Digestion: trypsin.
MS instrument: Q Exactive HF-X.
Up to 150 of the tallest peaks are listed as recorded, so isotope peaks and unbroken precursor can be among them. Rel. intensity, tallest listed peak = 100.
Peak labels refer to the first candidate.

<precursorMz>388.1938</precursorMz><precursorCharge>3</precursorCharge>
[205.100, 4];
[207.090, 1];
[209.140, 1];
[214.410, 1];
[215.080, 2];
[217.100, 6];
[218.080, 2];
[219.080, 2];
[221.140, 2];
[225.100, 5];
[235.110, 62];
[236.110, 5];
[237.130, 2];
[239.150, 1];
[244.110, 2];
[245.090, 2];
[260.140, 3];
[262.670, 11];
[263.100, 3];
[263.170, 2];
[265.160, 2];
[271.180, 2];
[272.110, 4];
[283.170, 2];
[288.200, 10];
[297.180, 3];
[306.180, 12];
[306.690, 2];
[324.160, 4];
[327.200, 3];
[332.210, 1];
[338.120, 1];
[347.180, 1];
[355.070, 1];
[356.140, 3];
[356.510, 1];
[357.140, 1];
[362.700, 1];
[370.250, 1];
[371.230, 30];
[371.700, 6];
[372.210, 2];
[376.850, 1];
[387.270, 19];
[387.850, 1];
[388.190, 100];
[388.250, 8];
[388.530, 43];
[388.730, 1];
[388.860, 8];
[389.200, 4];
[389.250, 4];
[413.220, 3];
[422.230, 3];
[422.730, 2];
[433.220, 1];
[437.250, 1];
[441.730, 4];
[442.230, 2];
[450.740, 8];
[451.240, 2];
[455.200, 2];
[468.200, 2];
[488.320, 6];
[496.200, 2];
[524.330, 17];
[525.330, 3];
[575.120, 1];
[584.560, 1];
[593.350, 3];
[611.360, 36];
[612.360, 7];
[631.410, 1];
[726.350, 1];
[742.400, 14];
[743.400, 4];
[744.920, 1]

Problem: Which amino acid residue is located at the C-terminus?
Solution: Arginine, i.e. R.

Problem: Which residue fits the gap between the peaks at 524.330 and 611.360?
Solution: The spacing of 87.030 matches serine (S), whose residue mass is 87.032.

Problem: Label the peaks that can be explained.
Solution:
mz,ion
288.200,y2+
524.330,y4+
262.670,y4++
611.360,y5+
306.180,y5++
742.400,y6+
371.700,y6++
422.230,y7++
450.740,y8++
263.100,b2+
271.180,y2-NH3+
370.250,y3-NH3+
593.350,y5-H2O+
297.180,y5-H2O++
362.700,y6-H2O++
413.220,y7-H2O++
441.730,y8-H2O++
245.090,b2-H2O+
235.110,a2+
388.190,prec+++
219.080,int MS
356.140,int MSH
437.250,int SHVI
263.170,y4++ isotope
357.140,int MSH isotope
422.730,y7++ isotope
442.230,y8-H2O++ isotope
451.240,y8++ isotope
525.330,y4+ isotope
612.360,y5+ isotope
743.400,y6+ isotope

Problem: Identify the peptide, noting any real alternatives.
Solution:
* DFGTMSHVIR	99%